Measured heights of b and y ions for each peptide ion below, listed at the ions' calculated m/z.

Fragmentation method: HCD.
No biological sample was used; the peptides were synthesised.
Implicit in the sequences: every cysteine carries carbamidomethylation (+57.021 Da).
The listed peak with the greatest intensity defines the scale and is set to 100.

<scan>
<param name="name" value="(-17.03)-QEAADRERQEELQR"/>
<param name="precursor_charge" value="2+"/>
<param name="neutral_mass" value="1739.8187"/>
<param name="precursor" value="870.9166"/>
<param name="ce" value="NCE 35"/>
<Mz>175.119 303.178 312.119 416.262 479.757 544.278 545.304 622.329 654.284 663.289 674.347 750.879 783.861 802.405 958.506 1325.572</Mz>
<rel_int>43 9 10 23 8 13 22 100 15 9 6 6 51 18 13 7</rel_int>
<annotation>"y1" "y2" "b3" "y3" "y7^2" "y8^2" "y4" "y9^2" "b6" "b11^2" "y5" "y12^2" "b13^2" "y6" "y7" "b11"</annotation>
</scan>

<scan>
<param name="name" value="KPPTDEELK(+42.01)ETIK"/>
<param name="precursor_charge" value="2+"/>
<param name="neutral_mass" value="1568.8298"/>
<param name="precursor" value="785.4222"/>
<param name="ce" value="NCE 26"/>
<Mz>147.113 226.155 260.197 361.245 490.287 539.282 655.827 660.393 672.848 712.369 721.375 773.477 902.519 910.452 1031.562 1080.557 1146.589 1209.600 1247.637 1310.647 1344.689 1423.731 1441.742</Mz>
<rel_int>3 7 2 3 1 4 2 2 7 3 100 2 1 2 5 2 1 3 2 2 22 2 3</rel_int>
<annotation>"y1" "b2" "y2" "y3" "y4" "b5" "b11^2" "y5" "y11^2" "b12^2" "y12^2" "y6" "y7" "b8" "y8" "b9" "y9" "b10" "y10" "b11" "y11" "b12" "y12"</annotation>
</scan>

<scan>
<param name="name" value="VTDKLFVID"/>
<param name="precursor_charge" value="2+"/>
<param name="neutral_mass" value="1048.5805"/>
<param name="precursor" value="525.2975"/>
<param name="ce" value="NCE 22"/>
<Mz>134.045 201.123 247.129 346.197 402.237 444.245 458.779 493.266 557.329 704.398 734.445 803.466 849.472 916.550 950.519</Mz>
<rel_int>11 10 32 3 11 1 15 2 3 11 1 100 19 13 11</rel_int>
<annotation>"y1" "b2" "y2" "y3" "b7^2" "b4" "b8^2" "y4" "b5" "b6" "y6" "b7" "y7" "b8" "y8"</annotation>
</scan>